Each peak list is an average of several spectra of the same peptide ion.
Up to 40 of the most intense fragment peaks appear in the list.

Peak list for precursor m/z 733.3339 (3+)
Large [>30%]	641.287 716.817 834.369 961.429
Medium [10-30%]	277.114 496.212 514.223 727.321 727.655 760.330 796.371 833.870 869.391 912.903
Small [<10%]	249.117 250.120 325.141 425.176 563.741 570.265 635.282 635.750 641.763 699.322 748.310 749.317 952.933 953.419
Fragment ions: 699.322 [y5], 796.371 [y6], 716.817 [y12++], 760.330 [y13++], 833.870 [y14++], 869.391 [y15++], 912.903 [y16++], 961.429 [y17++], 641.287 [y17+++], 277.114 [b2], 514.223 [b5-H2O], 748.310 [b7-H2O], 249.117 [a2], 727.321 [precursor-H2O+++], 727.655 [precursor-NH3+++], 834.369 [y14++ M+1]
Sequences that fit:
  EFPSAFSPGVDHMPHHSYR: 90%
Molecular formula: C99H136N28O28S
Calculated mass: 2196.9800 Da
Backbone bonds with an ion: 8 of 18

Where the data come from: organism=Zea mays. Method used for fragmentation: CID.